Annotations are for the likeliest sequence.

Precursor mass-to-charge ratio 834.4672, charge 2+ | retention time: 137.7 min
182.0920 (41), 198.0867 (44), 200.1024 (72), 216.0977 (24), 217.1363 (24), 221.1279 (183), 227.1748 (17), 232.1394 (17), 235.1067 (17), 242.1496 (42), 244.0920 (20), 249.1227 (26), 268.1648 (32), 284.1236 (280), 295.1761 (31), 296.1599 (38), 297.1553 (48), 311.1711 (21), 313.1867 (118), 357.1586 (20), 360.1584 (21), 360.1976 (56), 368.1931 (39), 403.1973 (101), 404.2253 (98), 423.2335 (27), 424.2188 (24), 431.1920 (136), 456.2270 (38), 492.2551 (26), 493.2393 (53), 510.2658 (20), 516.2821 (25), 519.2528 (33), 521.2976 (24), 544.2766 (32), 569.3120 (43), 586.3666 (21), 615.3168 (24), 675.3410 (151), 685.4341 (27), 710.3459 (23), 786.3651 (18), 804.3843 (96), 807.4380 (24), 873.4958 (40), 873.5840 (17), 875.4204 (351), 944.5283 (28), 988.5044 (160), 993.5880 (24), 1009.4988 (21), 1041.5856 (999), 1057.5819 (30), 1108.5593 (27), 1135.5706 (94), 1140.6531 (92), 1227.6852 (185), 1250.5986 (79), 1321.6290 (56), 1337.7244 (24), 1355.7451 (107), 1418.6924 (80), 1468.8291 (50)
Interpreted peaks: {"232.1394": "y2+", "360.1976": "y4+", "586.3666": "y6+", "685.4341": "y7+", "873.4958": "y9+", "944.5283": "y10+", "1041.5856": "y11+", "521.2976": "y11++", "1140.6531": "y12+", "1227.6852": "y13+", "1355.7451": "y14+", "1468.8291": "y15+", "200.1024": "b2+", "313.1867": "b3+", "1337.7244": "y14-H2O+", "182.0920": "b2-H2O+", "295.1761": "b3-H2O+", "296.1599": "b3-NH3+", "423.2335": "b4-H2O+", "424.2188": "b4-NH3+", "510.2658": "b5-H2O+", "198.0867": "internal-QS-H2O", "216.0977": "internal-QS", "227.1748": "internal-LI", "242.1496": "internal-LQ", "268.1648": "internal-VPA", "357.1586": "internal-PAGM", "456.2270": "internal-PAGMV", "569.3120": "internal-PAGMVL"}
Shortlist:
#1 QALQSVPAGMVLIAGGR: 0.99
Modified residues: none; Formula: C72H126N22O21S; Mass error: +0.6 ppm; Protein: UDP-N-acetylmuramoylalanine--D-glutamate ligase (murD, Q8KGD2); Organism: Chlorobaculum tepidum; Observed mass: 1666.920 Da; Residues the ladder does not order: Q1-A2, G9-M10, A14-G15, G16-R17

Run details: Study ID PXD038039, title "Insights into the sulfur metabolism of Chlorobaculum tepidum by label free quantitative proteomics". The sample was prepared from Chlorobaculum tepidum TLS. Conditions of this sample: material: whole cell lysate; time: 20 hours post incubation. The protease used was trypsin. These are HCD spectra.